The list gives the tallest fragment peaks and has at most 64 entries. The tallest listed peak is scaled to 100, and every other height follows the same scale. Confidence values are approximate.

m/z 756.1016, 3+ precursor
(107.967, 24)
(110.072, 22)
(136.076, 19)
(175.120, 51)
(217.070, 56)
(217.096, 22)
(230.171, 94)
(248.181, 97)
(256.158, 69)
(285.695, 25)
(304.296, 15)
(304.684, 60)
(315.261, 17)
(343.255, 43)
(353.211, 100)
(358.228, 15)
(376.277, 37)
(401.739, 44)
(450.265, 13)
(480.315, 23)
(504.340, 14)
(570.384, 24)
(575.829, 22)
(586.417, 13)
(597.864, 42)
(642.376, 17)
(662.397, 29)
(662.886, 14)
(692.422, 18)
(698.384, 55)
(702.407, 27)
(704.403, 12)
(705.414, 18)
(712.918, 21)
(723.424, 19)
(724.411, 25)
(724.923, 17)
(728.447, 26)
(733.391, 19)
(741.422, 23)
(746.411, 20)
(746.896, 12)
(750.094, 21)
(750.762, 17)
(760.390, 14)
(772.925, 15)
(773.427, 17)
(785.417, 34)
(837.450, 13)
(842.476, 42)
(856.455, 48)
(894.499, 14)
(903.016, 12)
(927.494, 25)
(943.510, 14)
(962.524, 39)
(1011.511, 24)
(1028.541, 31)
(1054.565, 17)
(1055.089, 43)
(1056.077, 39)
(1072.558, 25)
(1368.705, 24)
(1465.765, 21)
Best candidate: (tmt)-IHIEK(tmt)DETPLSTPTAR
Est. probability: 0.99
Mods: a TMT 6/10/11-plex tag on the N-terminus and a TMT 6/10/11-plex tag on K5 | Chemical formula: C94[13C]8H170N24[15N]2O31 | Calculated mass: 2265.2734 Da | Intensity explained: 30% | Cleavages seen: 8 of 15 | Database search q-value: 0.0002 | Measured neutral mass: 2265.283 Da | Residues whose order the peaks leave open: K5-D6, P9-A15
What each peak is:
110.072: Imm-H
175.120: y1+
230.171: intact tag
315.261: a1+
343.255: b1+
480.315: b2+
597.864: b6++
662.397: b7++
704.403: b8-NH3++
712.918: b8++
750.094: prec-H2O+++
772.925: y12++
773.427: y12++ iso1
837.450: y13++
842.476: y8+
903.016: b12-H2O++
943.510: y9+
962.524: y15++
1054.565: y10-H2O+
1072.558: y10+

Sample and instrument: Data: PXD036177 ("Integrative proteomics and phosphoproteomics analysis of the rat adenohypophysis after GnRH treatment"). Organism(s): Rattus norvegicus. The sample: material: adenohypophysis; multiplexed conditions: negative control and GnRH (gonadorelin) treated. The proteins had been digested by trypsin. Spectra were recorded on Q Exactive HF using HCD fragmentation.